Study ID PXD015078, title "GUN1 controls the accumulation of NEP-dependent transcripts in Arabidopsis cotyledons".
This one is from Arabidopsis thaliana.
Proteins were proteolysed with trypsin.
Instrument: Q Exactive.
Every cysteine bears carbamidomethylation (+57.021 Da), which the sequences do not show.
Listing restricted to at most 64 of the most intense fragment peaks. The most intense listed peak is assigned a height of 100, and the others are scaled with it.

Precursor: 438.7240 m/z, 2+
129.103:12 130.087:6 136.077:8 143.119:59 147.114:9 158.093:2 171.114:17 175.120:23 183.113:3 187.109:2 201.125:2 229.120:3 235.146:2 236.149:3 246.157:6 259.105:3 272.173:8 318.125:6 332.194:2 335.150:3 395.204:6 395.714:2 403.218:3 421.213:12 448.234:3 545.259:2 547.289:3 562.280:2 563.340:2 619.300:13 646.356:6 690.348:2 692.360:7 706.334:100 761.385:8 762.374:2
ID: AVSGNLCR
Probability correct: 99%
Modified residues: only the fixed ones
Elemental formula: C34H61N13O12S
Bond coverage: 6 of 7
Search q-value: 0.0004
Fragment ions:
175.120 y1
335.150 y2
448.234 y3
562.280 y4
619.300 y5
706.334 y6
171.114 b2
158.093 y1-NH3
318.125 y2-NH3
545.259 y4-NH3
143.119 a2
187.109 internal VS
259.105 internal SGN